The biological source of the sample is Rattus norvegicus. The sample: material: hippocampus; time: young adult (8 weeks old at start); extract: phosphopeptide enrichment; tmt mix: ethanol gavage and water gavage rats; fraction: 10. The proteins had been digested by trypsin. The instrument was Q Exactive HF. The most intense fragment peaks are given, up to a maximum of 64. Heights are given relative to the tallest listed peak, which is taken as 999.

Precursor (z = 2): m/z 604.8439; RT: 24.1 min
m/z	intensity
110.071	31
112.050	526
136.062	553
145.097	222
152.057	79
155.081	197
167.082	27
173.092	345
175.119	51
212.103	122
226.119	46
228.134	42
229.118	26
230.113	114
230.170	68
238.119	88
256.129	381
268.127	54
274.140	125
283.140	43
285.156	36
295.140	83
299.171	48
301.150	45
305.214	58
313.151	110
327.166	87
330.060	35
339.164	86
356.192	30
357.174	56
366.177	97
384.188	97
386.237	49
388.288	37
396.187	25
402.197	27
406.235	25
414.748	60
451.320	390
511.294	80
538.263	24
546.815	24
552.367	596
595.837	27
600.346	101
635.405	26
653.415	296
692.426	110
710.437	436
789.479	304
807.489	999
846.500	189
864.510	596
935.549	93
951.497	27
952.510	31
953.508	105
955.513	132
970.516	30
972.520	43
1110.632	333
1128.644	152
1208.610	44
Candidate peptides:
1) TATAGPGTTK(tmtpro): 0.99
Molecular formula: C45[13C]7H90N12[15N]2O18 | Precursor mass error: -0.0 ppm | Bond coverage: 8 of 9 | From protein: Microtubule-associated protein 1B (Map1b, P15205) | Organism: Rattus norvegicus | Observed mass: 1207.673 Da
Fragment ions:
a_2: 145.097
b_2-H2O: 155.081
b_2: 173.092
internal-GPG: 212.103
internal-AGP: 226.119
internal-TAG: 230.113
b_3-H2O: 256.129
b_3: 274.140
internal-AGPG: 283.140
internal-ATAG: 301.150
cleaved tag: 305.214
internal-GPGT: 313.151
b_4-H2O: 327.166
internal-PGTT: 357.174
b_5-H2O: 384.188
b_5: 402.197
y_1: 451.320
b_7-H2O: 538.263
y_2: 552.367
precursor-H2O++: 595.837
y_3-H2O: 635.405
y_3: 653.415
y_4-H2O: 692.426
y_4: 710.437
y_5-H2O: 789.479
y_5: 807.489
y_6-H2O: 846.500
y_6: 864.510
y_7: 935.549